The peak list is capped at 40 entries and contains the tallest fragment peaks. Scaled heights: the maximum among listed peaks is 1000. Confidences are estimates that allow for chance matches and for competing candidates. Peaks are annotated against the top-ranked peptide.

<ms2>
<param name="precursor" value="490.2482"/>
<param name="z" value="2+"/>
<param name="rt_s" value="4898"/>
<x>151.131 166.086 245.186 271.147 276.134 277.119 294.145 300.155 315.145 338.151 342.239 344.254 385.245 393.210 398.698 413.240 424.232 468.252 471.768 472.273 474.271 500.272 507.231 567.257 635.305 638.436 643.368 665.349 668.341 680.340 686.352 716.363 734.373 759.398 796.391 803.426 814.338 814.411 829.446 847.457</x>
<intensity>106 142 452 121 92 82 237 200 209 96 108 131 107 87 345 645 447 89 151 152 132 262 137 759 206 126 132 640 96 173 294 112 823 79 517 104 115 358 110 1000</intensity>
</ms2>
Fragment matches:
y1	166.086
y2	294.145
y4	567.257
y5	680.340
b3	300.155
b4	413.240
b5	500.272
b6	686.352
b7	814.411
y2-H2O	276.134
y2-NH3	277.119
b6-H2O	668.341
a4	385.245
Match: AEVLSWQF
Probability correct: 99%
Mods: none | Chemical formula: C47H66N10O13 | Precursor mass error: +0.8 ppm | Matched intensity: 34% | Bonds covered: 5 of 7 | Protein: Signal transducer and activator of transcription 3 (STAT3, P40763) | Measured neutral mass: 978.482 Da | Residues the ladder does not order: A1-V3

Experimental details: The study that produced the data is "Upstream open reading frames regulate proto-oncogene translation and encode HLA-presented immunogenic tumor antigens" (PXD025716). The material is from Homo sapiens. Sample conditions: material: CD34-enriched hematopoietic progenitor cells from mobilized blood; clinical group: benign (no hematological malignancy); extract: HLA class I peptides (W6/32 immunoaffinity); method: nano-LC-MS/MS, Orbitrap Fusion Lumos, CID, positive. The peptides were not produced by a protease digestion step. Precursors were fragmented using CID.